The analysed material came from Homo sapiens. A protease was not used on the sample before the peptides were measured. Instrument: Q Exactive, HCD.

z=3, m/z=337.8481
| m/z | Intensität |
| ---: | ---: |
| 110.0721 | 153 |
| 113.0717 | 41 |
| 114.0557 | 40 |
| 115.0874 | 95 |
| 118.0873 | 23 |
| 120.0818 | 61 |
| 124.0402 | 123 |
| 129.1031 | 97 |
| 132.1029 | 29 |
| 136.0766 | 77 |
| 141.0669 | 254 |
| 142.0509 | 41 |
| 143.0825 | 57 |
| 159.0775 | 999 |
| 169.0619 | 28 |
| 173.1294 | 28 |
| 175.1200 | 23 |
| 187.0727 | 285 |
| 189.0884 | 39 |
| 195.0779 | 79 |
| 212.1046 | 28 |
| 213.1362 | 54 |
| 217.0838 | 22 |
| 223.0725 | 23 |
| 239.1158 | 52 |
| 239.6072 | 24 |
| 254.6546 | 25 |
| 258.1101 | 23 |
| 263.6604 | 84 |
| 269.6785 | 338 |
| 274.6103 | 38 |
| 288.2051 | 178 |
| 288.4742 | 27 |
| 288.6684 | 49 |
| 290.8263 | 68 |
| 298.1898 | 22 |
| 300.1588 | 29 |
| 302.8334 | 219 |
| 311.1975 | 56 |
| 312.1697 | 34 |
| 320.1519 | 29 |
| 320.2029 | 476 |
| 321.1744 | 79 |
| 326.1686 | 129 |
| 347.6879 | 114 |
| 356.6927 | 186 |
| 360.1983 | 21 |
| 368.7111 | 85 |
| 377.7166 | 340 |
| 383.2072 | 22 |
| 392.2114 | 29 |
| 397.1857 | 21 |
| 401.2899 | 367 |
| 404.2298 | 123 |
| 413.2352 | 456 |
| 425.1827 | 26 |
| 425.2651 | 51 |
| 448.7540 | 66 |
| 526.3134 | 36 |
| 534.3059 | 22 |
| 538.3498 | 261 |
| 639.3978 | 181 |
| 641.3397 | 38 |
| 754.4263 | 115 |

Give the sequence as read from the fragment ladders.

The precursor ion (m/z 337.8481, charge 3+) has a neutral mass of 1010.522 Da.

y ions read from the C-terminal end; the starting point is water plus a proton (19.018):
y1 132.1029: +113.0851 = L/I
y2 288.2051: +156.1022 = R
y3 401.2899: +113.0848 = L/I
y4 538.3498: +137.0599 = H
y5 639.3978: +101.0480 = T
y6 754.4263: +115.0285 = D
What remains between the final y ion and the whole peptide (MH+)? 257.10 = possibly A + W, or E + Q

b-ion ladder, read starting at the N-terminus, from a single proton (1.007):
b 187.0727: +186.0654 = possibly W, or A + D, or E + G
b 258.1101: +71.0374 = A

Combined: [186.0654]ADTHLRL. These steps give only the mass of each gap. Each L may be isoleucine.

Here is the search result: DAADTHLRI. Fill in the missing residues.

DA accounts for the 186.0654 gap (calc. 186.064).
The whole peptide comes to 1010.515 Da, against 1010.522 measured.

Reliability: 0.99
Interpreted peaks: 110.07 H immonium, 115.09 int(AA-CO), 132.10 y1, 143.08 int(AA), 159.08 a2, 169.06 b2-H2O, 187.07 b2, 189.09 int(DT-CO), 217.08 int(DT), 239.12 int(TH), 258.11 b3, 269.68 y4²⁺, 288.21 y2, 311.20 y5-H2O²⁺, 320.20 y5²⁺, 368.71 y6-H2O²⁺, 377.72 y6²⁺, 401.29 y3, 404.23 y7-H2O²⁺, 413.24 y7²⁺, 425.18 int(ADTH), 448.75 y8²⁺, 538.35 y4, 639.40 y5, 754.43 y6